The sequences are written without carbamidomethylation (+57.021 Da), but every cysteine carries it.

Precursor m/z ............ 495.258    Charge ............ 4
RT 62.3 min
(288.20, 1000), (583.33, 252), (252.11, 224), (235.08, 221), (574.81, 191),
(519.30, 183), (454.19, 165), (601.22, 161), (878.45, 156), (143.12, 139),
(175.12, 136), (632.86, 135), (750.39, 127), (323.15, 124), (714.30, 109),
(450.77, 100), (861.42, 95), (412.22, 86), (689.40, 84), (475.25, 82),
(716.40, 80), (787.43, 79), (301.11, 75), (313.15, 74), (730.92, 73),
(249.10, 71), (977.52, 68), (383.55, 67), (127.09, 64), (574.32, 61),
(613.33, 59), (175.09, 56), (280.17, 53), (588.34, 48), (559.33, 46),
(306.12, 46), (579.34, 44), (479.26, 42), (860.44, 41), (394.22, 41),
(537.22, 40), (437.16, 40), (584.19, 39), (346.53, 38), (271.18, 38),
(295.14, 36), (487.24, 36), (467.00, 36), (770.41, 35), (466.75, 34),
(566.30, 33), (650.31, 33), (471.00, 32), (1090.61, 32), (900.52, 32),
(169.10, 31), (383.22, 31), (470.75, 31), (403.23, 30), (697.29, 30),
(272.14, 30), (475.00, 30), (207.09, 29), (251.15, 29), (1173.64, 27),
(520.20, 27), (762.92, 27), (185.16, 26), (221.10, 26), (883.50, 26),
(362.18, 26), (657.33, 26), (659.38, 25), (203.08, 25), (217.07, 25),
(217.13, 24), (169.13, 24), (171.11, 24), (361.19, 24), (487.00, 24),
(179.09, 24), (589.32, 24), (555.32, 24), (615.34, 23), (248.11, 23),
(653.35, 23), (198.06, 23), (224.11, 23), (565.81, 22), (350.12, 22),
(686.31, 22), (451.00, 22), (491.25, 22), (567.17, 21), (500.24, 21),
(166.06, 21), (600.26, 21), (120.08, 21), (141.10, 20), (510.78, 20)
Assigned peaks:
y1 175.12
y2 288.20
y3 403.23
y4 559.33
y4^2+ 280.17
y6^2+ 394.22
y7^2+ 450.77
y8^2+ 519.30
y8^3+ 346.53
y9^2+ 583.33
y10^2+ 632.86
y11^2+ 689.40
y12^2+ 762.92
y15^4+ 466.75
b2 252.11
b3 323.15
b4 454.19
b5 601.22
b5^2+ 301.11
b6 714.30
y2-17 271.18
y5-17 657.33
y6-17 770.41
y7-17 883.50
y8-17^2+ 510.78
y9-18^2+ 574.32
y9-17^2+ 574.81
y12-64^2+ 730.92
b2-17 235.08
b3-17 306.12
b4-17 437.16
b5-64 537.22
b5-17 584.19
b6-64 650.31
a2 224.11
a6 686.31
prec-64^4+ 479.26
internal-AM-28 175.09
internal-AM 203.08
internal-HL 251.15
internal-DR 272.14
internal-AMM[+15.9949] 350.12
internal-LDRD 500.24
y15^4+ isotope 467.00
Proposed peptide: NHAMM[+15.9949]LVQHLLDRDLR, very strong
Modified residues: oxidation on M5; Bond coverage: 14 of 15; Protein: Bacterioferritin BfrB (bfrB, P9WNE5); Residues: 57-72; Organism: Mycobacterium tuberculosis; Order not fixed by the main ion series: L11-D12

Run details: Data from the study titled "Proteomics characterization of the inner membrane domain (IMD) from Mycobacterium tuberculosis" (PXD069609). The sample was obtained from Mycobacterium tuberculosis TBR27. Sample details: material: inner membrane domain fraction; medium: Middlebrook 7H9 with OADC. Digestion: trypsin. These spectra were measured on Q Exactive.